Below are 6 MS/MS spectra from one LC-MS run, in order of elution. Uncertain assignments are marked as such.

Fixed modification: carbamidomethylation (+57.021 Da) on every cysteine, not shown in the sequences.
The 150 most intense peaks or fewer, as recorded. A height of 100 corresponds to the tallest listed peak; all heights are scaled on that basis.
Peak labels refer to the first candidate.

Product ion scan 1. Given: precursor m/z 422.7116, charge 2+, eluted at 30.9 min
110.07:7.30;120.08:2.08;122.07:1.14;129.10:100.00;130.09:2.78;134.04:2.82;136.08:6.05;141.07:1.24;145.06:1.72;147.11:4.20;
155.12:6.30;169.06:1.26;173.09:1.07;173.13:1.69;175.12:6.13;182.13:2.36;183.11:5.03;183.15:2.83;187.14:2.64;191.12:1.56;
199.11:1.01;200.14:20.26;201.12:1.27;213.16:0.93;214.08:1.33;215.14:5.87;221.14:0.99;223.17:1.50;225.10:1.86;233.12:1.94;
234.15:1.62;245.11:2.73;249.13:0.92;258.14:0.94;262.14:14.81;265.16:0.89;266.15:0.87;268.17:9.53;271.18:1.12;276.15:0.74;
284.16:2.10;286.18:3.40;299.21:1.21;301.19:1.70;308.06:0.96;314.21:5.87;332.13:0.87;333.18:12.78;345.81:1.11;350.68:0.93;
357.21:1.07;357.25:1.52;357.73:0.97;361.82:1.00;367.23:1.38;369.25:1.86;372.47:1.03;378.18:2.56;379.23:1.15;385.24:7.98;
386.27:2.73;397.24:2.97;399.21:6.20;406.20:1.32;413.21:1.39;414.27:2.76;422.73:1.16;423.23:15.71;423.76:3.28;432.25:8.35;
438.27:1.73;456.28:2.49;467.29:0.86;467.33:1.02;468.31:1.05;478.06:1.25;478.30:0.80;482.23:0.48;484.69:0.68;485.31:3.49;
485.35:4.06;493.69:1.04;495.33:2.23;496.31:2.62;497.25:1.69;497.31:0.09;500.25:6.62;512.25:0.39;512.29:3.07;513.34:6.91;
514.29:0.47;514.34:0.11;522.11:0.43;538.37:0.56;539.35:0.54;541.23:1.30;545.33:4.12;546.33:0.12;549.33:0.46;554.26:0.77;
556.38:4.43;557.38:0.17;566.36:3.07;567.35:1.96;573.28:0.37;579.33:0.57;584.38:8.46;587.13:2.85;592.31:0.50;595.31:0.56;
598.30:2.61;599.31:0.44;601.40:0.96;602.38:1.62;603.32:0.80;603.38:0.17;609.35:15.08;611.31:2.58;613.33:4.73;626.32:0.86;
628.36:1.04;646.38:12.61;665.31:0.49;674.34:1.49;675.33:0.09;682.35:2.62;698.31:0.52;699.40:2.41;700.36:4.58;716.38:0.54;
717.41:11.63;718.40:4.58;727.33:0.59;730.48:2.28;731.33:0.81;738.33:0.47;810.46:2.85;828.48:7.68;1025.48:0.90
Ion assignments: 147.11 [y1 +K]; 276.15 [y2 +E]; 413.21 [y3 +H]; 500.25 [y4 +S]; 613.33 [y5 +L]; 700.36 [y6 +S]; 350.68 [y6++]; 145.06 [b2 +GS]; 698.31 [b7]; 129.10 [y1-H2O]; 130.09 [y1-NH3]; 258.14 [y2-H2O]; 482.23 [y4-H2O]; 682.35 [y6-H2O]; 214.08 [b3-H2O]; 110.07 [imm. H]
Matches:
- GSSLSHEK (confidence 0.80)
- other (confidence 0.20)

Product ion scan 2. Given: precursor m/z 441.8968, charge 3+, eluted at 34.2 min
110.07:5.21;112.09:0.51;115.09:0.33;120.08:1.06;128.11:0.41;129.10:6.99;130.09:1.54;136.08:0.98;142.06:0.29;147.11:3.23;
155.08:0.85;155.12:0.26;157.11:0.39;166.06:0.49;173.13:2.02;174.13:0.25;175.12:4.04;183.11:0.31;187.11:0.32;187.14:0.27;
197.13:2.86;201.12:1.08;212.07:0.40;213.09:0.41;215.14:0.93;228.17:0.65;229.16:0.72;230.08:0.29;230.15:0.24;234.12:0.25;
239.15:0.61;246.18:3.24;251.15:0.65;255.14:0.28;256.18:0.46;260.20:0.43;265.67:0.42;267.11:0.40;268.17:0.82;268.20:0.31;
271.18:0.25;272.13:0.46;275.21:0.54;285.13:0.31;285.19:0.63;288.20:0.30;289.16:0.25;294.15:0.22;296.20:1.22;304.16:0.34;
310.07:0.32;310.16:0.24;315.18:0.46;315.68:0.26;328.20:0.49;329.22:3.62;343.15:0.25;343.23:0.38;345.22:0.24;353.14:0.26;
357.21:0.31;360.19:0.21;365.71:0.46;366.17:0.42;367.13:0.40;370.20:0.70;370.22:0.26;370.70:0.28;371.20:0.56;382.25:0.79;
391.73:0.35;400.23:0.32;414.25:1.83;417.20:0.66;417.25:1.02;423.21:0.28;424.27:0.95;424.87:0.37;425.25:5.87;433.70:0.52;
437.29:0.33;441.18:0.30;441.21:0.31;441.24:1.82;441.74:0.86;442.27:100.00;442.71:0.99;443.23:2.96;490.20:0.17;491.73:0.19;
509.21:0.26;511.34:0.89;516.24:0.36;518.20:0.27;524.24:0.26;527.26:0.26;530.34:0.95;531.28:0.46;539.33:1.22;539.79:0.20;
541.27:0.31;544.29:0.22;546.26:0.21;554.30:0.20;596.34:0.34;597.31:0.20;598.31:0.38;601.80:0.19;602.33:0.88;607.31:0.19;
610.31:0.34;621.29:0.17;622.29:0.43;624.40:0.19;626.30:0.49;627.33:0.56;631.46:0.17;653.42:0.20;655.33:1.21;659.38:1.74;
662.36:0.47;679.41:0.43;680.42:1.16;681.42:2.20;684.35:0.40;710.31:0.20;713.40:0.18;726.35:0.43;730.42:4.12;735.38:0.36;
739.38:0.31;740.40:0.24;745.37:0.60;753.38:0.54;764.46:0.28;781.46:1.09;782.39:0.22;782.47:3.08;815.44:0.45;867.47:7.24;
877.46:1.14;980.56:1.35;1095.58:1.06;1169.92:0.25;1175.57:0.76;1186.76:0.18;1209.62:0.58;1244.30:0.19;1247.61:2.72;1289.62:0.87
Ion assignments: 147.11 [y1 +K]; 417.25 [y3 +NR]; 530.34 [y4 +I]; 265.67 [y4++]; 659.38 [y5 +E]; 730.42 [y6 +A]; 365.71 [y6++]; 867.47 [y7 +H]; 980.56 [y8 +I]; 1095.58 [y9 +D]; 1209.62 [y10 +N]; 129.10 [y1-H2O]; 130.09 [y1-NH3]; 400.23 [y3-NH3]; 713.40 [y6-NH3]; 539.79 [y9-NH3++]; 212.07 [b2-NH3]; 366.17 [DIH internal]; 110.07 [imm. H]; 112.09 [imm. R-NH3]
Matches:
- NNDIHAEINRK (confidence 0.99)

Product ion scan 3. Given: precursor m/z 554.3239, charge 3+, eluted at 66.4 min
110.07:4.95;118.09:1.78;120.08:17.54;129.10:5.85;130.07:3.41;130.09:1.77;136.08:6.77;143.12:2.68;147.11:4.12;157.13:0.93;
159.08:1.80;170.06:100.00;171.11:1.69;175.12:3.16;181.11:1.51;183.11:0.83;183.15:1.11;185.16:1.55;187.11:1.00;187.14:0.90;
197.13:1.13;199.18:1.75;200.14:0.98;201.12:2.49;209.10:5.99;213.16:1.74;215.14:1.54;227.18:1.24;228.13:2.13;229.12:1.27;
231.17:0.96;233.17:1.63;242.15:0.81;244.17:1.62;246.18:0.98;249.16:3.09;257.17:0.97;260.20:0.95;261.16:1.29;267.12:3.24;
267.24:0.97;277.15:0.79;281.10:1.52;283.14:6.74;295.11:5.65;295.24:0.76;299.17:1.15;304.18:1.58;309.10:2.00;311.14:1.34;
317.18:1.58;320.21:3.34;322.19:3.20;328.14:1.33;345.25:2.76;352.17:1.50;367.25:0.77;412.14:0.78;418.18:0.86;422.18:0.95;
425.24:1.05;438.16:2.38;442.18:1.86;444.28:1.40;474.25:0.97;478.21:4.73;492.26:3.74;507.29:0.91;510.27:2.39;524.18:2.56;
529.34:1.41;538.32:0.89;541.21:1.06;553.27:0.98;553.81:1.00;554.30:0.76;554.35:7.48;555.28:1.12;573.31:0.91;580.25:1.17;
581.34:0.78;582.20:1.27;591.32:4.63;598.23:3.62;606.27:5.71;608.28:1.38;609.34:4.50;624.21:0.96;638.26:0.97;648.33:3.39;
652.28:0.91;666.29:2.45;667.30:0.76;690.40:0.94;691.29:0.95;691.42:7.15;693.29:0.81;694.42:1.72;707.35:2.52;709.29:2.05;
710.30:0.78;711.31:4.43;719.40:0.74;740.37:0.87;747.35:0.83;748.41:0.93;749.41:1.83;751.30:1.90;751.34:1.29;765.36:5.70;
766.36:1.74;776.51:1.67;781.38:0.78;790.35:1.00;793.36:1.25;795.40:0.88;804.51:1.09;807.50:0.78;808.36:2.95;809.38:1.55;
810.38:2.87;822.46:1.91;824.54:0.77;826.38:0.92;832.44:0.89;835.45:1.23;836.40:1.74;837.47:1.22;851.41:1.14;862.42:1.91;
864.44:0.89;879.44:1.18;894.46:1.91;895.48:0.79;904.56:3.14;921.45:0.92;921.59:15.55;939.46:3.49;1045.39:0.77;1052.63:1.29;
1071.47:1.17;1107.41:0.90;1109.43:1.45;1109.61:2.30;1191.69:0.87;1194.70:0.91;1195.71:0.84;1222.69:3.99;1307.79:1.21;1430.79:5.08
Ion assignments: 118.09 [y1 +V]; 231.17 [y2 +L]; 824.54 [y7]; 921.59 [y8 +P]; 1052.63 [y9 +M]; 209.10 [b2 +HA]; 322.19 [b3 +I]; 510.27 [b5 +ST]; 609.34 [b6 +V]; 740.37 [b7 +M]; 1430.79 [b13]; 213.16 [y2-H2O]; 538.32 [y5-NH3]; 807.50 [y7-NH3]; 904.56 [y8-NH3]; 304.18 [b3-H2O]; 492.26 [b5-H2O]; 591.32 [b6-H2O]; 181.11 [a2]; 581.34 [a6]; 110.07 [imm. H]
Matches:
- HAISTVMPLRPINLV (confidence 0.99)

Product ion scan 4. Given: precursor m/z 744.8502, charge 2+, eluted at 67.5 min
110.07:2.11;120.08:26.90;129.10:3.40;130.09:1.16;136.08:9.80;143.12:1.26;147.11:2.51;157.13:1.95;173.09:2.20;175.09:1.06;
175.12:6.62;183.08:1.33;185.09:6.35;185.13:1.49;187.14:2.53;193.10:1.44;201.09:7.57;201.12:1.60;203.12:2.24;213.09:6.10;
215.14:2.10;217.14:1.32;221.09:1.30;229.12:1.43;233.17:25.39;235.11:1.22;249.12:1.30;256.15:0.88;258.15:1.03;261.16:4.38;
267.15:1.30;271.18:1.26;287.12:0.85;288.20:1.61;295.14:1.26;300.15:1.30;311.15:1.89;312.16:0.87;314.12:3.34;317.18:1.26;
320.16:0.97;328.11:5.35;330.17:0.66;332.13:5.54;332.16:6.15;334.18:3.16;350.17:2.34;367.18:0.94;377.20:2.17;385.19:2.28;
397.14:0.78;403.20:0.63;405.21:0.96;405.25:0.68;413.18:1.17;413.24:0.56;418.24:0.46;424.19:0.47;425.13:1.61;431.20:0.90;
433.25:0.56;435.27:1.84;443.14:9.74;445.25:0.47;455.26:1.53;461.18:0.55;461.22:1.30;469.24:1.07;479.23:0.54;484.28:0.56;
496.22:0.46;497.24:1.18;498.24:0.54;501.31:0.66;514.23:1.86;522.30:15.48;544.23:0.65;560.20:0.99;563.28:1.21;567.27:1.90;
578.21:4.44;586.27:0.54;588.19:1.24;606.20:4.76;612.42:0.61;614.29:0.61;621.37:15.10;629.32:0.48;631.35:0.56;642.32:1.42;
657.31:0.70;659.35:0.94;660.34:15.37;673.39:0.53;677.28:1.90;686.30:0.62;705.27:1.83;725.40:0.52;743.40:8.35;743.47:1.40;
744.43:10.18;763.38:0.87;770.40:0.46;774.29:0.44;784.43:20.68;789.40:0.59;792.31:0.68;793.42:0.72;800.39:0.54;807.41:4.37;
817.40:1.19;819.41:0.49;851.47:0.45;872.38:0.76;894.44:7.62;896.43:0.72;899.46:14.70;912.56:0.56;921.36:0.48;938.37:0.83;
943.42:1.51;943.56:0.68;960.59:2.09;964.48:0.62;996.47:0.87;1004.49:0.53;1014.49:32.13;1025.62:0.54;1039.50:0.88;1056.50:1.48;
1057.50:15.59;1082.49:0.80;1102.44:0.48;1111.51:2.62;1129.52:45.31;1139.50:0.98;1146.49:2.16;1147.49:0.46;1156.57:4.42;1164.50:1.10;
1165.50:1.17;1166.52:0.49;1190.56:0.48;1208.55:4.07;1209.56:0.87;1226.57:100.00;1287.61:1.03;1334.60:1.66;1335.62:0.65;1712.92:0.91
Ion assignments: 147.11 [y1 +K]; 377.20 [y3 +TE]; 563.28 [y4 +W]; 660.34 [y5 +P]; 807.41 [y6 +F]; 894.44 [y7 +S]; 1057.50 [y8 +Y]; 1156.57 [y9 +V]; 1287.61 [y10 +M]; 201.09 [b2 +EA]; 332.13 [b3 +M]; 431.20 [b4 +V]; 129.10 [y1-H2O]; 130.09 [y1-NH3]; 258.15 [y2-H2O]; 642.32 [y5-H2O]; 789.40 [y6-H2O]; 1039.50 [y8-H2O]; 183.08 [b2-H2O]; 314.12 [b3-H2O]; 413.18 [b4-H2O]; 173.09 [a2]; 403.20 [a4]; 332.16 [SFP internal]; 350.17 [VYS internal]; 367.18 [PWT-H2O internal]; 385.19 [PWT internal]; 497.24 [VYSF internal]; 514.23 [PWTE internal]; 120.08 [imm. F]; 136.08 [imm. Y]; 498.24 [VYSF internal M+1]
Matches:
- EAMVYSFPWTEK as its M+1 isotope (confidence 0.99)

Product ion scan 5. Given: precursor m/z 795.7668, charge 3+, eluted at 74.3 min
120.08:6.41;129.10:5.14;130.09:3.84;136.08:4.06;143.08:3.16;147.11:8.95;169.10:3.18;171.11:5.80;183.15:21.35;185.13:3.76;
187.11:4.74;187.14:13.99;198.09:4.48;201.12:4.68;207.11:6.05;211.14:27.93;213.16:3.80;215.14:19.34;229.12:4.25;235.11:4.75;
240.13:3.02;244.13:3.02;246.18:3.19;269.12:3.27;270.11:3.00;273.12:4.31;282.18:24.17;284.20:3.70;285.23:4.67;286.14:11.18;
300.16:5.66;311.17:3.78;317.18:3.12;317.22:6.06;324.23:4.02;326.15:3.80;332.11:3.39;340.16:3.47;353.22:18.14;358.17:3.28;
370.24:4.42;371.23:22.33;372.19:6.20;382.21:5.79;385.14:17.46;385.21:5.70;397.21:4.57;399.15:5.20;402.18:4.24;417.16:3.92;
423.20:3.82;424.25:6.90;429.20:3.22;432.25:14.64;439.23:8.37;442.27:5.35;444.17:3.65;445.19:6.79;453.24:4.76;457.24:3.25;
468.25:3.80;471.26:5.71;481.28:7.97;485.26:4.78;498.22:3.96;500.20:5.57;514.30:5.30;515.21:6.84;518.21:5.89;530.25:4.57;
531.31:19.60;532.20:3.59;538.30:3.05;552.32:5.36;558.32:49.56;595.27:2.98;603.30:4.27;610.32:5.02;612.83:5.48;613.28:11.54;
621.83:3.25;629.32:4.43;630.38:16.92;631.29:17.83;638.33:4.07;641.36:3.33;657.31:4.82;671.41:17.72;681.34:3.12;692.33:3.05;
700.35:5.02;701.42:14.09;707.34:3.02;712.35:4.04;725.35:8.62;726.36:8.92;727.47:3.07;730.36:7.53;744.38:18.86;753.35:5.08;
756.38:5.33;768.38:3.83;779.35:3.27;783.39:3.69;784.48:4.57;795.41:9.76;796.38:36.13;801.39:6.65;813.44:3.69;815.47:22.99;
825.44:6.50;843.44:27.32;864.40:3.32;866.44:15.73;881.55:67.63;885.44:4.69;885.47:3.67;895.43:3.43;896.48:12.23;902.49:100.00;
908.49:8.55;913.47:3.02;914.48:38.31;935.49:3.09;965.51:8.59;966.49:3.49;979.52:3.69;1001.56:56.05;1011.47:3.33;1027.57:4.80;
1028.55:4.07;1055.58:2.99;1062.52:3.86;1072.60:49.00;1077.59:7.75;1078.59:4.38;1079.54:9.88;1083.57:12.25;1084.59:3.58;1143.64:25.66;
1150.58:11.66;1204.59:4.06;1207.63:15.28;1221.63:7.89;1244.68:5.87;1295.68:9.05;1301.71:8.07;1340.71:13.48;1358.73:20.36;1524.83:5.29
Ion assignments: 147.11 [y1 +K]; 246.18 [y2 +V]; 317.22 [y3 +A]; 432.25 [y4 +D]; 531.31 [y5 +V]; 630.38 [y6 +V]; 701.42 [y7 +A]; 815.47 [y8 +N]; 902.49 [y9 +S]; 1001.56 [y10 +V]; 1072.60 [y11 +A]; 1143.64 [y12 +A]; 1244.68 [y13 +T]; 1301.71 [y14 +G]; 1358.73 [y15 +G]; 215.14 [b2 +LT]; 445.19 [b4 +DD]; 631.29 [b6 +SV]; 744.38 [b7 +I]; 843.44 [b8 +V]; 914.48 [b9 +A]; 1027.57 [b10 +L]; 129.10 [y1-H2O]; 130.09 [y1-NH3]; 885.47 [y9-NH3]; 1055.58 [y11-NH3]; 1340.71 [y15-H2O]; 1524.83 [y17-H2O]; 613.28 [b6-H2O]; 726.36 [b7-H2O]; 825.44 [b8-H2O]; 896.48 [b9-H2O]; 1295.68 [b14-H2O]; 187.14 [a2]; 603.30 [a6]; 143.08 [AA internal]; 169.10 [SV-H2O internal]; 171.11 [VA internal]; 185.13 [AL internal]; 187.11 [SV internal]; 213.16 [VI internal]; 244.13 [TAA internal]; 273.12 [SNA internal]; 284.20 [IVA internal]; 286.14 [VDA internal]; 332.11 [TDD internal]; 372.19 [AVSN internal]; 385.21 [AVVD internal]; 417.16 [DDSV internal]
Matches:
- LTDDSVIVALGGTAAVSNAVVDAVK (confidence 0.99)

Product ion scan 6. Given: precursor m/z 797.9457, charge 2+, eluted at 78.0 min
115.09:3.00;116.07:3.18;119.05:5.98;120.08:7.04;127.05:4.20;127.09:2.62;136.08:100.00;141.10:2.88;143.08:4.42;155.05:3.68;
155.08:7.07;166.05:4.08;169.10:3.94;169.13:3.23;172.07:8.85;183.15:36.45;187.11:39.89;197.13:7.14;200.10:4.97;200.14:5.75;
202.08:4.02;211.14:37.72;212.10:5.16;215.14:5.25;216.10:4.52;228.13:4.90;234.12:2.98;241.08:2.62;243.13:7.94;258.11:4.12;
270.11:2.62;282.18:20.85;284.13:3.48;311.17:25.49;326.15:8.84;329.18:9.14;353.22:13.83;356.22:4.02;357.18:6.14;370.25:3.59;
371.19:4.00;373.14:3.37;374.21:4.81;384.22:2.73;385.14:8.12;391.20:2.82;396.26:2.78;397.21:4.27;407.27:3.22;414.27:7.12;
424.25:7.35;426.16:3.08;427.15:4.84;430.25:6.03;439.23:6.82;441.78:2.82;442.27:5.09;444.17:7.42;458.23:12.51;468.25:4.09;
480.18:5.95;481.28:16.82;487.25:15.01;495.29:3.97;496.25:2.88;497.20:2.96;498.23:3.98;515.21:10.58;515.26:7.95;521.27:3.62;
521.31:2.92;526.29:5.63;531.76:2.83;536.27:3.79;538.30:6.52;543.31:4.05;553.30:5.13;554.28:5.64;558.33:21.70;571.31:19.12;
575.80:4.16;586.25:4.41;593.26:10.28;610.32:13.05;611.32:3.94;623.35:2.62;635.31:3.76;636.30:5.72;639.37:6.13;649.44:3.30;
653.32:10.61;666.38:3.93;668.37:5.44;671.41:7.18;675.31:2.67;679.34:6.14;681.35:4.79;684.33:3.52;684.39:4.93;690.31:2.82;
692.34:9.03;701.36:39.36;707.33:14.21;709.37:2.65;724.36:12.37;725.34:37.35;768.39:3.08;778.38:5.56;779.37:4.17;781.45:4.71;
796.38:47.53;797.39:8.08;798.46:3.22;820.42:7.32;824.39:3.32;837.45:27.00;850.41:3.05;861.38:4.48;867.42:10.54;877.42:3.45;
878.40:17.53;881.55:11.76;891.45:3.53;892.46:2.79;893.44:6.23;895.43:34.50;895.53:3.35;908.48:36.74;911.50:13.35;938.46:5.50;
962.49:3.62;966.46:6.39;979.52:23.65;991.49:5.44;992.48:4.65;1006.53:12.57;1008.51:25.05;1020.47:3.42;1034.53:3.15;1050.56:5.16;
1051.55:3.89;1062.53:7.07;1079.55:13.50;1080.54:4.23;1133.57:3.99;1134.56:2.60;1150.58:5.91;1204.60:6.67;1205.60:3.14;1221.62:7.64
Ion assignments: 187.11 [y2 +PA]; 391.20 [y4 +FG]; 701.36 [y7 +PVN]; 911.50 [y9 +PI]; 215.14 [b2 +LT]; 329.18 [b3 +N]; 442.27 [b4 +I]; 571.31 [b5 +E]; 684.39 [b6 +I]; 781.45 [b7 +P]; 169.10 [y2-H2O]; 684.33 [y7-NH3]; 197.13 [b2-H2O]; 311.17 [b3-H2O]; 424.25 [b4-H2O]; 553.30 [b5-H2O]; 554.28 [b5-NH3]; 666.38 [b6-H2O]; 414.27 [a4]; 543.31 [a5]; 120.08 [imm. F]
Matches:
- LTNIEIPIPVNFGPA (confidence 0.99)

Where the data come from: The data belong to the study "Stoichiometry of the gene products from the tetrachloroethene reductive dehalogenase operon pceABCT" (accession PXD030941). Enzyme used for proteolysis: trypsin. Spectra were acquired on Orbitrap Exploris 480.